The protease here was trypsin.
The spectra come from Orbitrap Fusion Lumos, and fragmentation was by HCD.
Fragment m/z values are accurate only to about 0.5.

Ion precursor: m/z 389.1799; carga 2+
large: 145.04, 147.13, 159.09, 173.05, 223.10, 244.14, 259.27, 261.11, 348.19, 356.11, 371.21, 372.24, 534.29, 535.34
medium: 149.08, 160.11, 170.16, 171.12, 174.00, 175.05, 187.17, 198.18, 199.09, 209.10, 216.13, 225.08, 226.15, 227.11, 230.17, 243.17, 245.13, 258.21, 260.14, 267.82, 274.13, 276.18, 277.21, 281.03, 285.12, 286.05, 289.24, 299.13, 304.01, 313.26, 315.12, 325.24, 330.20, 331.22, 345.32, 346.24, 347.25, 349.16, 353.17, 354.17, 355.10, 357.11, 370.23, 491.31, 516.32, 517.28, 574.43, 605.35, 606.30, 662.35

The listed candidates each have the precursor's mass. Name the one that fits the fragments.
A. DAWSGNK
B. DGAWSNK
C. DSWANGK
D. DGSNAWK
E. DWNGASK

The peptide is DGAWSNK (B). In terms of matched b and y ions, the counts are 6 for A, 11 for B, 4 for C, 7 for D and 3 for E.

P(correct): 0.99
Marked peaks: 173.05: b2+; 534.29: y4+; 348.19: y3+; 159.09: imm(W); 145.04: a2+; 147.13: y1+; 261.11: y2+; 244.14: b3+; 535.34: y4+ 13C; 605.35: y5+; 226.15: b3-H2O+; 331.22: y3-NH3+; 662.35: y6+; 516.32: y4-H2O+; 216.13: a3+; 267.82: y4++; 606.30: y5+ 13C; 330.20: y3-H2O+; 243.17: y2-H2O+